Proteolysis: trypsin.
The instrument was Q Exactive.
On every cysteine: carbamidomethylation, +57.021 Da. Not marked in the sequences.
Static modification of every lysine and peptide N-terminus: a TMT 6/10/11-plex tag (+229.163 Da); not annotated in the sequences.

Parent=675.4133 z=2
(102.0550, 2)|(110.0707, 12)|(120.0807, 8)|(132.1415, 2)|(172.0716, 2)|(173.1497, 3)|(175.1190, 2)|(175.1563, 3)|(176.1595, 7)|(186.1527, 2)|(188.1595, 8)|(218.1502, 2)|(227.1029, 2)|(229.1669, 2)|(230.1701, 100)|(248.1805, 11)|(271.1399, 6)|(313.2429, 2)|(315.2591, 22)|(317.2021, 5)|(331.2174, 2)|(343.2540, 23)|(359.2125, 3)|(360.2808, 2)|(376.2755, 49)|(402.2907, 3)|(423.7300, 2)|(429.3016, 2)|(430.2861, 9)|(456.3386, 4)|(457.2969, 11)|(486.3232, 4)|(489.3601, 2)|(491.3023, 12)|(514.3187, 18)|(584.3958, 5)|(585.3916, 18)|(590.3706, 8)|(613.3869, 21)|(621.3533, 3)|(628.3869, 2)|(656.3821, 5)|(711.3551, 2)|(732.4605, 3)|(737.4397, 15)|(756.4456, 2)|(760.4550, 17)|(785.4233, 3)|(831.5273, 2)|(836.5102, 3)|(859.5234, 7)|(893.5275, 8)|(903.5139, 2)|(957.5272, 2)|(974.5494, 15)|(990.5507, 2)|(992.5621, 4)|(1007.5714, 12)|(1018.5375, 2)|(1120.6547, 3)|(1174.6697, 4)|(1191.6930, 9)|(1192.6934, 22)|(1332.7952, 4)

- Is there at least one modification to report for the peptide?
  Nope.

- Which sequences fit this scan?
  INGVFVDK
Probability: 0.99
Also possible: none close

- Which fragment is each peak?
  120.0807 = F immonium; 172.0716 = int(NG); 230.1701 = whole tag; 271.1399 = int(NGV); 315.2591 = a1; 343.2540 = b1; 376.2755 = y1; 429.3016 = a2; 457.2969 = b2; 486.3232 = a3; 491.3023 = y2; 514.3187 = b3; 585.3916 = a4; 590.3706 = y3; 613.3869 = b4; 732.4605 = a5; 737.4397 = y4; 760.4550 = b5; 831.5273 = a6; 836.5102 = y5; 859.5234 = b6; 893.5275 = y6; 957.5272 = b7-NH3; 974.5494 = b7; 990.5507 = y7-NH3; 1007.5714 = y7

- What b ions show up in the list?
  b1, b2, b3, b4, b5, b6 and b7.

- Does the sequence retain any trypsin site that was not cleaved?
  Missed cleavages: none.

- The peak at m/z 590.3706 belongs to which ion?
  Assignment for m/z 590.3706: y3, i.e. the last 3 residues (VDK), charge 1+.